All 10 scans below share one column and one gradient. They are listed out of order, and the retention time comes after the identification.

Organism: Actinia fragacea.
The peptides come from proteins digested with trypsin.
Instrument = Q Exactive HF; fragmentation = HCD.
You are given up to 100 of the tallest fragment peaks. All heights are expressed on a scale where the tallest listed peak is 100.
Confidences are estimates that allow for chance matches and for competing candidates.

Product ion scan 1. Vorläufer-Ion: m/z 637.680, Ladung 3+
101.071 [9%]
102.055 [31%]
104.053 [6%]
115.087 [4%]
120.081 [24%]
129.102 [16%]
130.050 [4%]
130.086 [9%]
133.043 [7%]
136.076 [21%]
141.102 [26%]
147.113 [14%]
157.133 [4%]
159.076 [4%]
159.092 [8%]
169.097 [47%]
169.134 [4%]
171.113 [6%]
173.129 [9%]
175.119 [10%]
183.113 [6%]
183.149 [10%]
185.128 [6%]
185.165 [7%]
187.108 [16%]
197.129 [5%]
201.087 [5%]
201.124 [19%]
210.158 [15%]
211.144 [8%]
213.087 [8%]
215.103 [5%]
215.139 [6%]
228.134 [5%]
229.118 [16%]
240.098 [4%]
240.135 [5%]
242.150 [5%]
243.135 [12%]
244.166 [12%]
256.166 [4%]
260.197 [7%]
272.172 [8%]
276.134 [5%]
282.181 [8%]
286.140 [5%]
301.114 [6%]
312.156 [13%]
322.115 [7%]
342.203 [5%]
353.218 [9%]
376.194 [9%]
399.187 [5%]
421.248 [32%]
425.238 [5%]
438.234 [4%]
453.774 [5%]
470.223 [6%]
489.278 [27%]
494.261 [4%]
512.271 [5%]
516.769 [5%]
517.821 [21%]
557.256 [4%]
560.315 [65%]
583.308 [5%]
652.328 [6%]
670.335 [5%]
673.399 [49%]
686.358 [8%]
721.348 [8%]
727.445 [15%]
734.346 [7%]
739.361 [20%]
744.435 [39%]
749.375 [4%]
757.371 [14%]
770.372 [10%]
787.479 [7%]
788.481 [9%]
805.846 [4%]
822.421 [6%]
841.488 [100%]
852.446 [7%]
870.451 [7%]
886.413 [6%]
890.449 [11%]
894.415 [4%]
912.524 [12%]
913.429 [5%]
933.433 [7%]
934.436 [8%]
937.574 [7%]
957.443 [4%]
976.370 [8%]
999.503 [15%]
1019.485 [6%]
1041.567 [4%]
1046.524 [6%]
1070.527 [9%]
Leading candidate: LPDVSASSLEAPAIAINSR (very high)
Interpreted peaks: E immonium = 102.055, int. AP-CO = 141.102, int. AI-CO = 157.133, int. SA = 159.076, int. AP = 169.097, int. SL-CO = 173.129, y(1) = 175.119, int. SL-H2O = 183.113, a(2) = 183.149, int. AI = 185.128, int. VS = 187.108, int. EA = 201.087, int. SL = 201.124, b(2) = 211.144, int. PD = 213.087, int. DV = 215.103, int. LE-CO = 215.139, int. IN = 228.134, int. APA = 240.135, int. LE = 243.135, int. AIA = 256.166, int. PAI = 282.181, int. PDV = 312.156, int. APAI = 353.218, y(3) = 376.194, int. PDVS = 399.187, y(8)^2 = 421.248, b(4) = 425.238, int. PDVSA = 470.223, y(4) = 489.278, b(5)-H2O = 494.261, b(5) = 512.271, int. PDVSAS = 557.256, y(5) = 560.315, b(6) = 583.308, b(7)-H2O = 652.328, b(7) = 670.335, y(6) = 673.399, b(8)-H2O = 739.361, y(7) = 744.435, b(8) = 757.371, y(8) = 841.488, b(9)-H2O = 852.446, b(9) = 870.451, y(9) = 912.524, b(10) = 999.503, y(10) = 1041.567, b(11) = 1070.527
Eluted at 62.9 min

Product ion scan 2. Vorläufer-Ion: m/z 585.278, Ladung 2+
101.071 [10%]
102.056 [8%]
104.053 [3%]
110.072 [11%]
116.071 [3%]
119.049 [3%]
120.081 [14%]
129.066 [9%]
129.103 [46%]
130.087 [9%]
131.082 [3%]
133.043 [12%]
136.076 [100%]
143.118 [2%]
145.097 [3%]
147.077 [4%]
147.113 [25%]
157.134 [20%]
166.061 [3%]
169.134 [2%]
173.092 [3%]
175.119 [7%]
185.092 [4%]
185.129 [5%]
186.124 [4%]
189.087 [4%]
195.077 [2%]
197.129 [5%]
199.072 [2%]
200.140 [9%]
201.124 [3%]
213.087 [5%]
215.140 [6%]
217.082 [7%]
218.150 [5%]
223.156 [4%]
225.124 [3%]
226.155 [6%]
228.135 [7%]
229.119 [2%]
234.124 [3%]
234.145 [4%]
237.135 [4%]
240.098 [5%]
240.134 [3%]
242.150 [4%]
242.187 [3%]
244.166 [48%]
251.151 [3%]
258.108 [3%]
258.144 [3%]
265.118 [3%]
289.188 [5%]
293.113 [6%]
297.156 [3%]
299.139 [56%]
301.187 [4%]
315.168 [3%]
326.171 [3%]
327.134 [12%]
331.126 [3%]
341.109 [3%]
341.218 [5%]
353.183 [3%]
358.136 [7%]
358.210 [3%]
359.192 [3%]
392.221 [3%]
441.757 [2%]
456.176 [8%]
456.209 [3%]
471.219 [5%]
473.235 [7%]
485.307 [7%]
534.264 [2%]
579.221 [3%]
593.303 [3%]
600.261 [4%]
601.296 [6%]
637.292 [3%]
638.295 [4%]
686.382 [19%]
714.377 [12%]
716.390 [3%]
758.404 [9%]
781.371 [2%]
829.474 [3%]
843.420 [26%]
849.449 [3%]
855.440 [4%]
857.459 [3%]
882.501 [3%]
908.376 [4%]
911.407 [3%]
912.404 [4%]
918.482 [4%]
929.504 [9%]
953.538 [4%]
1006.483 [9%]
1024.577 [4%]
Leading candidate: YYEIQNDPK (very high)
Interpreted peaks: Q immonium = 101.071, E immonium = 102.056, y(1)-H2O = 129.103, y(1)-NH3 = 130.087, Y immonium = 136.076, y(1) = 147.113, int. DP-CO = 185.092, int. DP = 213.087, y(2)-H2O = 226.155, int. IQ = 242.150, y(2) = 244.166, int. YE-CO = 265.118, int. YE = 293.113, a(2) = 299.139, b(2) = 327.134, int. QND = 358.136, y(3) = 359.192, b(3) = 456.176, y(4)-NH3 = 456.209, int. IQND = 471.219, y(4) = 473.235, y(5) = 601.296, y(6) = 714.377, y(7) = 843.420, b(7)-H2O = 908.376, y(8) = 1006.483
Eluted at 22.6 min

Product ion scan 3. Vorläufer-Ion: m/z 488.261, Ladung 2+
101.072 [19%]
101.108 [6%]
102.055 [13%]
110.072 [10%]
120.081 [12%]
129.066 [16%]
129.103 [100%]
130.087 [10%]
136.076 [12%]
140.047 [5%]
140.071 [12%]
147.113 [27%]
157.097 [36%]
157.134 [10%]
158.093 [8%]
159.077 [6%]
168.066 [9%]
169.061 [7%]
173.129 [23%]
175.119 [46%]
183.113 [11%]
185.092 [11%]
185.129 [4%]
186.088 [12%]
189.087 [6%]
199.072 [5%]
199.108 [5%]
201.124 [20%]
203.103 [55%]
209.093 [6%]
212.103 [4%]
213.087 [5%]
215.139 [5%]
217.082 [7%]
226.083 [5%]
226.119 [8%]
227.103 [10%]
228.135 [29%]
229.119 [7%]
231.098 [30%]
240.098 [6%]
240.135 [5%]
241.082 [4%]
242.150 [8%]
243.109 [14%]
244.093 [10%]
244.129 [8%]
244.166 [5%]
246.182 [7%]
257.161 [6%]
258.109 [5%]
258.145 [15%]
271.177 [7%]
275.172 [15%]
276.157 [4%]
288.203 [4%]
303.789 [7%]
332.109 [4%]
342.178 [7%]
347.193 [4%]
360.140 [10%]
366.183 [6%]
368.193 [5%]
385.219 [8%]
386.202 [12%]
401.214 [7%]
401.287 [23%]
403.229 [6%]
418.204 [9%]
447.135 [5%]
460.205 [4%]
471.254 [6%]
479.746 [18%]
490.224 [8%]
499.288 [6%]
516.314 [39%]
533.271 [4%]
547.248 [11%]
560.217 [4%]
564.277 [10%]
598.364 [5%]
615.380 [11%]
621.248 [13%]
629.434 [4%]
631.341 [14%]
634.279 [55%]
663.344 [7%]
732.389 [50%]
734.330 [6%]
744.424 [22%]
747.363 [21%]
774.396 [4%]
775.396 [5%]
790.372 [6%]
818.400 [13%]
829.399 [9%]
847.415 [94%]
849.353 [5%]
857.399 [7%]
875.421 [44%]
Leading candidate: KDTDDIIR (very high)
Interpreted peaks: a(1) = 101.108, y(1)-NH3 = 158.093, y(1) = 175.119, b(2)-H2O = 226.119, b(2)-NH3 = 227.103, b(2) = 244.129, y(2)-NH3 = 271.177, y(2) = 288.203, int. DTD = 332.109, y(3) = 401.287, int. DTDD = 447.135, b(4) = 460.205, precursor-NH3^2 = 479.746, y(4)-NH3 = 499.288, y(4) = 516.314, y(5) = 631.341, y(6) = 732.389, y(7)-H2O = 829.399, y(7) = 847.415
Eluted at 14.0 min

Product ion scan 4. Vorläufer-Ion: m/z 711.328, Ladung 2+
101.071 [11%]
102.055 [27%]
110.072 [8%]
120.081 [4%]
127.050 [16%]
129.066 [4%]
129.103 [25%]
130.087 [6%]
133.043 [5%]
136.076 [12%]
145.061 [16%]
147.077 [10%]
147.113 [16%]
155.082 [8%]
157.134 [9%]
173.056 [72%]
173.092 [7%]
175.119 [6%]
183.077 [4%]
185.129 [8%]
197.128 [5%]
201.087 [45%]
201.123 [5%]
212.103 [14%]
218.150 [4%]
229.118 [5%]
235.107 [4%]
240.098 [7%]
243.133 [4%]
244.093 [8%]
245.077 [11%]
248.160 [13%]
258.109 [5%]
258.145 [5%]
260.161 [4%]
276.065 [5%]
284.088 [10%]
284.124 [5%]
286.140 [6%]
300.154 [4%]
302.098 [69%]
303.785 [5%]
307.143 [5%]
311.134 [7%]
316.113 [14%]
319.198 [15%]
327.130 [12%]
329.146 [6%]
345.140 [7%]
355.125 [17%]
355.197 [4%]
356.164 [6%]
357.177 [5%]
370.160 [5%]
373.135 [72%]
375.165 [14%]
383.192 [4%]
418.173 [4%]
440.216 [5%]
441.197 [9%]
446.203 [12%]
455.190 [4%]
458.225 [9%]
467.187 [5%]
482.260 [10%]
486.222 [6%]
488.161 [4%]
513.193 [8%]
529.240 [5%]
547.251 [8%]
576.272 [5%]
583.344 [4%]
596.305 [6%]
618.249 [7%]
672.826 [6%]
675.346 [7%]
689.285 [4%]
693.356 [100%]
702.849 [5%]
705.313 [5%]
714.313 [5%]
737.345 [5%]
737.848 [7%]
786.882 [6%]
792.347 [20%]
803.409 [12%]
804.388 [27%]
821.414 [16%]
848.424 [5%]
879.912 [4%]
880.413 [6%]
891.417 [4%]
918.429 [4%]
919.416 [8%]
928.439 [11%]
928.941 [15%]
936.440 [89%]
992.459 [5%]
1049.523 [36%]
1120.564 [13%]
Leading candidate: GDEAIDQPNYATK (high)
Interpreted peaks: Q immonium = 101.071, E immonium = 102.055, y(1)-H2O = 129.103, y(1)-NH3 = 130.087, Y immonium = 136.076, a(2) = 145.061, y(1) = 147.113, int. AT-H2O = 155.082, int. AI-CO = 157.134, b(2) = 173.056, int. AT = 173.092, int. EA-H2O = 183.077, int. AI = 185.129, int. EA = 201.087, int. ID-CO = 201.123, int. PN = 212.103, int. ID = 229.118, int. YA = 235.107, int. DQ = 244.093, int. DE = 245.077, y(2) = 248.160, b(3)-H2O = 284.088, int. AID = 300.154, b(3) = 302.098, int. DEA = 316.113, y(3) = 319.198, a(4) = 345.140, b(4)-H2O = 355.125, int. IDQ = 357.177, b(4) = 373.135, int. PNY = 375.165, int. PNYA = 446.203, int. DQPN = 455.190, a(5) = 458.225, y(4) = 482.260, b(5) = 486.222, int. PNYAT = 547.251, y(5) = 596.305, y(6)-H2O = 675.346, y(6) = 693.356, y(7)-H2O = 803.409, y(7)-NH3 = 804.388, y(7) = 821.414, y(8)-H2O = 918.429, y(8)-NH3 = 919.416, y(8) = 936.440, y(9) = 1049.523, y(10) = 1120.564
Eluted at 24.0 min

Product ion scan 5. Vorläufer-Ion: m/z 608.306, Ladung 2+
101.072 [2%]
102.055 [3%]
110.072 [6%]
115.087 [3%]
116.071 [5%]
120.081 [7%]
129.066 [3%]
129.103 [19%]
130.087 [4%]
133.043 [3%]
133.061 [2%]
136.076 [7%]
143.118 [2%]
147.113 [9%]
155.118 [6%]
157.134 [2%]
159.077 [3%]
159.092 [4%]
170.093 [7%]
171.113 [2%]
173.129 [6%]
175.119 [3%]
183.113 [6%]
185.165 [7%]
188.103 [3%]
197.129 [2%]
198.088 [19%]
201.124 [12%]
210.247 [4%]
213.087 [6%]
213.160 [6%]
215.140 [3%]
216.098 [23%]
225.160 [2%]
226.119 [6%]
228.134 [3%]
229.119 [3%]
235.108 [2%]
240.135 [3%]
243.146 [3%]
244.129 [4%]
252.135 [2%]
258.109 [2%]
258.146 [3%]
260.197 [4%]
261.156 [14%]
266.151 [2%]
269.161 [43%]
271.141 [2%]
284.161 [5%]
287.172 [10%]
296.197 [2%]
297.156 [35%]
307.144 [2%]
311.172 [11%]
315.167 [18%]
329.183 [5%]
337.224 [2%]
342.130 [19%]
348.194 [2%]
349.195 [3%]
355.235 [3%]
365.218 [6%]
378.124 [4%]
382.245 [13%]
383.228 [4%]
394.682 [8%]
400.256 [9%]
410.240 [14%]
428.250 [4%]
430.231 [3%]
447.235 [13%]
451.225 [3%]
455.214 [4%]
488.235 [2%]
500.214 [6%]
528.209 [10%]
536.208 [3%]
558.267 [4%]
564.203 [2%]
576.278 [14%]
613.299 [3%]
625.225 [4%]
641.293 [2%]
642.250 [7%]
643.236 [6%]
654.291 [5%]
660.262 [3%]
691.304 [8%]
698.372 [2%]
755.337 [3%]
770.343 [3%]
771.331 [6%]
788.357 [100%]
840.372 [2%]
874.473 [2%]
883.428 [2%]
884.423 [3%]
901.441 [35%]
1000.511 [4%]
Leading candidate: GGTVLPDEWNK (very high)
Interpreted peaks: E immonium = 102.055, y(1)-H2O = 129.103, y(1)-NH3 = 130.087, y(1) = 147.113, int. GT = 159.077, W immonium = 159.092, int. TV-CO = 173.129, int. TV-H2O = 183.113, int. VL-CO = 185.165, a(3) = 188.103, b(3)-H2O = 198.088, int. TV = 201.124, int. PD = 213.087, int. VL = 213.160, b(3) = 216.098, int. GTV-H2O = 240.135, y(2)-H2O = 243.146, y(2)-NH3 = 244.129, int. GTV = 258.146, y(2) = 261.156, a(4) = 287.172, b(4)-H2O = 297.156, b(4) = 315.167, int. PDE = 342.130, y(6)^2 = 394.682, a(5) = 400.256, b(5)-H2O = 410.240, b(5) = 428.250, y(3) = 447.235, y(7)^2 = 451.225, int. LPDE = 455.214, int. PDEW = 528.209, y(4)-H2O = 558.267, y(4) = 576.278, int. PDEWN = 642.250, y(5) = 691.304, y(6)-H2O = 770.343, y(6)-NH3 = 771.331, y(6) = 788.357, y(7)-H2O = 883.428, y(7)-NH3 = 884.423, y(7) = 901.441, y(8) = 1000.511
Eluted at 40.2 min

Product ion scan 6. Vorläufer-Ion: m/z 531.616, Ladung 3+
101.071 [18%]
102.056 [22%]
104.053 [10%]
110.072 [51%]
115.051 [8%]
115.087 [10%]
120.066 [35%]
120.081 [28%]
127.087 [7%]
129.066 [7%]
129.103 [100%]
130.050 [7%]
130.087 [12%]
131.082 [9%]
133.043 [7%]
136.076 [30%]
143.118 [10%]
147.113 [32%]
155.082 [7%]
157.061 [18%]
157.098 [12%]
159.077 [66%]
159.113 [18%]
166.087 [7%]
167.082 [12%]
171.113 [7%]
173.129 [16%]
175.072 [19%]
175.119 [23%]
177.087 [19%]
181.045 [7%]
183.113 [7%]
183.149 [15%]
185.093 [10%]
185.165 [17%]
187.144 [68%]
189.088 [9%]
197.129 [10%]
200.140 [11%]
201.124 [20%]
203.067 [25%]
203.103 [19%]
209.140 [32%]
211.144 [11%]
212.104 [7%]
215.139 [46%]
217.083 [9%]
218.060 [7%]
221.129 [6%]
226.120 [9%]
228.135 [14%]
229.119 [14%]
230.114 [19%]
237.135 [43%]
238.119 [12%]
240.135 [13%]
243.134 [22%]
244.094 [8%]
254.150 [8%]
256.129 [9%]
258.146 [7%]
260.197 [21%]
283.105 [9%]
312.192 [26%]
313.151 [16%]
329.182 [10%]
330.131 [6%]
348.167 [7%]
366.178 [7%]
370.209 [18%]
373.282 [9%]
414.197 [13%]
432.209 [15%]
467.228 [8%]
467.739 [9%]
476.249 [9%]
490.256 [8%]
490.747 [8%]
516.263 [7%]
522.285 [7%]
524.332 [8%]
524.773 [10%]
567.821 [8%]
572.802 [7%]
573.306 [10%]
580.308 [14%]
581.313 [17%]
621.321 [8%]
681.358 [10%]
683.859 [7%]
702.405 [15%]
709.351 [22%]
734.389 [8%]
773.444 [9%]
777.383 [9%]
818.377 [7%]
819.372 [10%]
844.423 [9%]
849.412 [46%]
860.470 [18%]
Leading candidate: HVETLEKNPLPSAGT (very high)
Interpreted peaks: y(1)-H2O = 102.056, H immonium = 110.072, y(1) = 120.066, y(2)-H2O = 159.077, y(2) = 177.087, a(2) = 209.140, y(3)-H2O = 230.114, b(2) = 237.135, int. PSA-H2O = 238.119, int. PSA = 256.129, int. PSAG = 313.151, b(3)-H2O = 348.167, b(3) = 366.178, y(5)-H2O = 414.197, y(5) = 432.209, b(4) = 467.228, b(8)-NH3^2 = 467.739, b(8)^2 = 476.249, b(9)-NH3^2 = 516.263, b(9)^2 = 524.773, b(10)-NH3^2 = 572.802, b(10)-NH3^2 13C = 573.306, b(5) = 580.308, b(10)^2 = 581.313, a(6) = 681.358, b(6) = 709.351
Eluted at 29.6 min

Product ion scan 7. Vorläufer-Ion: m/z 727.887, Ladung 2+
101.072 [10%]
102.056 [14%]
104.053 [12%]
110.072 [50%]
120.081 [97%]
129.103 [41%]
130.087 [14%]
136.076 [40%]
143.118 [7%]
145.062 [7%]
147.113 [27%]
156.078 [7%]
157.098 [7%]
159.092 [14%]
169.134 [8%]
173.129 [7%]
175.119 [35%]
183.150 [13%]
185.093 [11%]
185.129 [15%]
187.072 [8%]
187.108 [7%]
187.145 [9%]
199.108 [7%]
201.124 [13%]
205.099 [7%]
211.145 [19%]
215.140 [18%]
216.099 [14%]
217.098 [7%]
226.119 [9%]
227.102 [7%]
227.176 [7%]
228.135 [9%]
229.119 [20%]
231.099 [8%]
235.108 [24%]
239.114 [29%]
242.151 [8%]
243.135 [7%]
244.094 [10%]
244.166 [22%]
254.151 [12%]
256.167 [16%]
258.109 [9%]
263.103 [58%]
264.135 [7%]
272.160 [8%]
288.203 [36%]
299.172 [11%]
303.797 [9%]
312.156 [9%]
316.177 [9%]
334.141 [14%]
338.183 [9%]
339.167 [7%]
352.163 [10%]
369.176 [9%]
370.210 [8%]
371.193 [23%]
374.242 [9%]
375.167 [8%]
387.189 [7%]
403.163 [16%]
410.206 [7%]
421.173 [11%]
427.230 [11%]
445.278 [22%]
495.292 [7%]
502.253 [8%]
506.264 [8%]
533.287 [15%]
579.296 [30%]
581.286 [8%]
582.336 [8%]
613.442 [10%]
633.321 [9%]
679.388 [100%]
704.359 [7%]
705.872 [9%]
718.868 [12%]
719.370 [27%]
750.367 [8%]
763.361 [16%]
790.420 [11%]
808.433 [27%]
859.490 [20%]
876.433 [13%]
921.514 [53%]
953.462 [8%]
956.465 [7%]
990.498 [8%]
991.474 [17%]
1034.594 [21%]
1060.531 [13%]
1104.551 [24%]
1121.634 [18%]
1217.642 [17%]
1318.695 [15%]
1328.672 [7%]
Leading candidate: FDASLLEPHANLK (very high)
Interpreted peaks: E immonium = 102.056, H immonium = 110.072, F immonium = 120.081, y(1)-H2O = 129.103, y(1)-NH3 = 130.087, y(1) = 147.113, a(2) = 235.108, int. ASL-H2O = 254.151, b(2) = 263.103, int. ASL = 272.160, int. ANL = 299.172, b(3) = 334.141, y(3) = 374.242, int. DASL = 387.189, b(4)-H2O = 403.163, b(4) = 421.173, y(4) = 445.278, int. PHANL = 533.287, y(5) = 582.336, y(6) = 679.388, precursor-NH3^2 = 719.370, y(7)-H2O = 790.420, y(7) = 808.433, y(8) = 921.514, y(9) = 1034.594, y(10) = 1121.634
Eluted at 47.1 min

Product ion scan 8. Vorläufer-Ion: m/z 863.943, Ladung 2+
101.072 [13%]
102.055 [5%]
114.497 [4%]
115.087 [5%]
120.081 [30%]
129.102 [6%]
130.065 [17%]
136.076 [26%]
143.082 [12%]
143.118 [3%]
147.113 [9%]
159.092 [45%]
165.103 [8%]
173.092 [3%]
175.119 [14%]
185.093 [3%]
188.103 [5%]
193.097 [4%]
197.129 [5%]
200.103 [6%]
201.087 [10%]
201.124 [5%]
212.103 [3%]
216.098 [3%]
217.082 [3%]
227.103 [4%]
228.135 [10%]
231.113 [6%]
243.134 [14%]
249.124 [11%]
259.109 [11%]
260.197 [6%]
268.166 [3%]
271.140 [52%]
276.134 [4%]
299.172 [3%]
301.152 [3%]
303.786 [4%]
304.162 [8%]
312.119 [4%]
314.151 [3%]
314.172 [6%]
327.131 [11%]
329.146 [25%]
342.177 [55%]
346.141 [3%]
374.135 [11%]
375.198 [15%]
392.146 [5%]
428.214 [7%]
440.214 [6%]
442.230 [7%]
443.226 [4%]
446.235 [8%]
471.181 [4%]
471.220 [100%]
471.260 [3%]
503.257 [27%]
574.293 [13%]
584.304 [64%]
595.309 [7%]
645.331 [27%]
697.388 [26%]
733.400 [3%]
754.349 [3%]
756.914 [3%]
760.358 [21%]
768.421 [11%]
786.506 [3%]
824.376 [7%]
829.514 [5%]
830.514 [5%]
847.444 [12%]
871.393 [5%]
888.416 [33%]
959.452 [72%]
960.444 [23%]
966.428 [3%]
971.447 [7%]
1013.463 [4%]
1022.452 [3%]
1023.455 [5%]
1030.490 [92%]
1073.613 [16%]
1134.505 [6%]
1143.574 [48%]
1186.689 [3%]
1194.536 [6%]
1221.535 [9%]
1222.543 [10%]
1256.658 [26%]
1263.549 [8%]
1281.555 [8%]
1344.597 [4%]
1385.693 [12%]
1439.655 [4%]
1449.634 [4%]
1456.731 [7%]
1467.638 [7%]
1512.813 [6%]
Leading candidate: (carb)-VQAELLAAQDAAGAAER (high)
Interpreted peaks: Q immonium = 101.072, E immonium = 102.055, a(1) = 115.087, b(1) = 143.082, int. AE-CO = 173.092, y(1) = 175.119, int. QA = 200.103, int. AE = 201.087, int. EL = 243.134, b(2) = 271.140, y(2) = 304.162, int. AEL = 314.172, int. QAE = 329.146, b(3) = 342.177, y(3) = 375.198, int. QAEL = 442.230, a(4) = 443.226, y(4) = 446.235, b(4) = 471.220, y(5) = 503.257, y(6) = 574.293, b(5) = 584.304, y(7) = 645.331, b(6) = 697.388, y(8) = 760.358, b(7) = 768.421, y(9)-NH3 = 871.393, y(9) = 888.416, y(10) = 959.452, y(11)-NH3 = 1013.463, y(11) = 1030.490, y(12) = 1143.574, y(13) = 1256.658, y(14) = 1385.693, y(15) = 1456.731
Eluted at 72.0 min

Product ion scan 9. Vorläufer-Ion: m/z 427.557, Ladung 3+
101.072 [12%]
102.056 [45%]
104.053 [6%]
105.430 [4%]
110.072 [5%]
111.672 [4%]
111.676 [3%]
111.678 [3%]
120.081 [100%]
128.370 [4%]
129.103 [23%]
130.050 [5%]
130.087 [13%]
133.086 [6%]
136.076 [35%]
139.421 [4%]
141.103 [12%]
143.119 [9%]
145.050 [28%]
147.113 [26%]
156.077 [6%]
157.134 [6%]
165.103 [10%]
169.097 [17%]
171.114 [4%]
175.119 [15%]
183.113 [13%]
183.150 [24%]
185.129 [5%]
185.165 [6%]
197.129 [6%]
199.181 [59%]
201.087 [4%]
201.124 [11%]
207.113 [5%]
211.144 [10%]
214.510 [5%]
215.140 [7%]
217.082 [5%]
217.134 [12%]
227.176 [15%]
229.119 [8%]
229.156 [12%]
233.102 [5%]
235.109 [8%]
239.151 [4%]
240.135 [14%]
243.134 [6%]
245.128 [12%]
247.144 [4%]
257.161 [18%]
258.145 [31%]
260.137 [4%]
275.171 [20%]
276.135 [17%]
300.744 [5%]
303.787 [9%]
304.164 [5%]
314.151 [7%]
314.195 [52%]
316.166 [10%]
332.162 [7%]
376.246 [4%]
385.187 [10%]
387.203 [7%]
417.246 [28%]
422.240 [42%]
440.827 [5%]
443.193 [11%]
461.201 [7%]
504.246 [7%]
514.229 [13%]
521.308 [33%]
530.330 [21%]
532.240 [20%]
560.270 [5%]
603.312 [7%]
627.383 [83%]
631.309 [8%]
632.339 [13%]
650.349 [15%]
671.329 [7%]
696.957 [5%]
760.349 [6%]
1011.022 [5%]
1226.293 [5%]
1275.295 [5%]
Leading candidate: APFSEVEVFQK (very high)
Interpreted peaks: Q immonium = 101.072, E immonium = 102.056, F immonium = 120.081, y(1)-H2O = 129.103, y(1)-NH3 = 130.087, a(2) = 141.103, y(1) = 147.113, b(2) = 169.097, y(2)-H2O = 257.161, y(2)-NH3 = 258.145, y(2) = 275.171, int. PFS-H2O = 314.151, b(3) = 316.166, int. PFS = 332.162, b(4)-H2O = 385.187, y(3) = 422.240, int. PFSE = 461.201, a(5) = 504.246, b(5)-H2O = 514.229, y(4) = 521.308, b(5) = 532.240, int. PFSEV = 560.270, a(6) = 603.312, b(6) = 631.309, y(5)-H2O = 632.339, y(5) = 650.349, b(7) = 760.349
Eluted at 50.1 min

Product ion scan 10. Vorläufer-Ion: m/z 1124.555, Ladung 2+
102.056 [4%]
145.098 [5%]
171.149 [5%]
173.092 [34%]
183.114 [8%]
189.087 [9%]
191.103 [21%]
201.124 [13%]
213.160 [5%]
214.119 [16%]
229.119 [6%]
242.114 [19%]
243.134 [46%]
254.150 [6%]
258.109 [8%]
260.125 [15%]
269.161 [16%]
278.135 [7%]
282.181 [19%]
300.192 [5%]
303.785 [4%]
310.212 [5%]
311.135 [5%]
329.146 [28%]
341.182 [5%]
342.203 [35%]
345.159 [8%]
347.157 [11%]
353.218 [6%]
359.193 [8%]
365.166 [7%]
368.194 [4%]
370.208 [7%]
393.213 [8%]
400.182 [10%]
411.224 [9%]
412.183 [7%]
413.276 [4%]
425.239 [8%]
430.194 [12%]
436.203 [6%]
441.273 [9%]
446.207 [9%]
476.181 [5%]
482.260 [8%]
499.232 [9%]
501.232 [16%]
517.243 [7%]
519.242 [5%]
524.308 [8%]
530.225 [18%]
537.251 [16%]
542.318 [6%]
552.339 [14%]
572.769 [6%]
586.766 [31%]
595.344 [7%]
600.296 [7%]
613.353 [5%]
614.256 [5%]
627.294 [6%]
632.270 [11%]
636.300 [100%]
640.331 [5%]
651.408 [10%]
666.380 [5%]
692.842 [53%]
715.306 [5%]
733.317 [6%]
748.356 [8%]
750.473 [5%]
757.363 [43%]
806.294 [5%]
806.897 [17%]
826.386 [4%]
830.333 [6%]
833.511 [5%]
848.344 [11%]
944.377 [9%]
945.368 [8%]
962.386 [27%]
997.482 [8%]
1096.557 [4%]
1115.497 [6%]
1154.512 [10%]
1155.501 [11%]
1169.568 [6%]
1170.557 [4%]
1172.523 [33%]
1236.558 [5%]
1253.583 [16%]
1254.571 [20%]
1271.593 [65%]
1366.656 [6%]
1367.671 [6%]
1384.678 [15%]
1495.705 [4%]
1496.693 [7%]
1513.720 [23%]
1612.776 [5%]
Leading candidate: GVGMTADTDNPLVLEVVTASSTA (very high)
Interpreted peaks: E immonium = 102.056, y(2)-H2O = 173.092, y(2) = 191.103, b(3) = 214.119, y(3)-H2O = 260.125, y(3) = 278.135, int. VVT-H2O = 282.181, int. VVT = 300.192, int. PLV = 310.212, int. VLE = 342.203, b(4) = 345.159, y(4)-H2O = 347.157, int. VTAS = 359.193, y(4) = 365.166, y(5) = 436.203, int. VLEV = 441.273, b(5) = 446.207, b(6)-H2O = 499.232, b(6) = 517.243, y(6)-H2O = 519.242, y(6) = 537.251, int. PLVLE = 552.339, b(7)-H2O = 614.256, b(7) = 632.270, int. PLVLEV = 651.408, b(8)-H2O = 715.306, b(8) = 733.317, b(9)-H2O = 830.333, b(9) = 848.344, b(10)-H2O = 944.377, b(10)-NH3 = 945.368, b(10) = 962.386, b(12)-H2O = 1154.512, b(12)-NH3 = 1155.501, b(12) = 1172.523, b(13)-H2O = 1253.583, b(13)-NH3 = 1254.571, b(13) = 1271.593, b(14)-H2O = 1366.656, b(14)-H2O 13C = 1367.671, b(14) = 1384.678, b(15)-H2O = 1495.705, b(15)-NH3 = 1496.693, b(15) = 1513.720, b(16) = 1612.776
Eluted at 76.6 min